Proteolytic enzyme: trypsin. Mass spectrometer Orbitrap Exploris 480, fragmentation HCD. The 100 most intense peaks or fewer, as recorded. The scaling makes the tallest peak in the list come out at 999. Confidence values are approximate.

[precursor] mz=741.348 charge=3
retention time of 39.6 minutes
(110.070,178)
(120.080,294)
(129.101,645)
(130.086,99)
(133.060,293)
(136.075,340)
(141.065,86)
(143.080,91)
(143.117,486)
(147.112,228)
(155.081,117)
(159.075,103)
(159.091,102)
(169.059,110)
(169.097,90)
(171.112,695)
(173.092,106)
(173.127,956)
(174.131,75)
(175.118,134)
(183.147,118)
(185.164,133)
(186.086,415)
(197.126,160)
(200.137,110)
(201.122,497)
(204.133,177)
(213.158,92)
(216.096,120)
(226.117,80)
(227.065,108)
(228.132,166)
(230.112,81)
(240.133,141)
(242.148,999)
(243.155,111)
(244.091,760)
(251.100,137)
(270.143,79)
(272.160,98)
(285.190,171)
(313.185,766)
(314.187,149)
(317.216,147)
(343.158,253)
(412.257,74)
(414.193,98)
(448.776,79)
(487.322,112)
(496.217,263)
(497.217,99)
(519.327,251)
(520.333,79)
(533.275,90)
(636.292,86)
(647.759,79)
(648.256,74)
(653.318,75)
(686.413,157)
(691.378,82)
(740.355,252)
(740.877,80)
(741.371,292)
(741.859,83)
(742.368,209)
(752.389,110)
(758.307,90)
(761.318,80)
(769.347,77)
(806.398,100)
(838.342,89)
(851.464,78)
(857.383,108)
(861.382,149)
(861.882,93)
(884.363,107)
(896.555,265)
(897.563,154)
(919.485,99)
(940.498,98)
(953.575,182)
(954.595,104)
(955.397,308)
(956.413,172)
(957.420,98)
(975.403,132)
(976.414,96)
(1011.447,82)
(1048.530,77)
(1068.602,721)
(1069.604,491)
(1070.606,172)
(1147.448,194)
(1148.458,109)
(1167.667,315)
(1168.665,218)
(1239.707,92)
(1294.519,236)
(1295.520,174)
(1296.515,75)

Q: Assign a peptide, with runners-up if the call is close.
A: TVATQSLNIFGDHSDVMAC(cam)R [0.99]

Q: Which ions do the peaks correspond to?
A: 110.070 (Imm-H); 120.080 (Imm-F); 173.127 (a(2)+); 174.131 (a(2)+ isotope); 175.118 (y(1)+); 201.122 (b(2)+); 272.160 (b(3)+); 636.292 (y(5)+); 647.759 (y(11)++); 648.256 (y(11)++ isotope); 761.318 (y(13)++); 838.342 (y(7)+); 861.382 (y(15)++); 861.882 (y(15)++ isotope); 975.403 (y(8)+); 976.414 (y(8)+ isotope); 1011.447 (y(18)++); 1147.448 (y(10)+); 1148.458 (y(10)+ isotope); 1294.519 (y(11)+); 1295.520 (y(11)+ isotope); 1296.515 (y(11)+ 2nd isotope)

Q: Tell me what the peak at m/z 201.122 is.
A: m/z 201.122 is due to b(2)+, that is, the first 2 residues (TV), charge 1+.

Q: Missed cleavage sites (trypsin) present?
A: Missed sites: 0.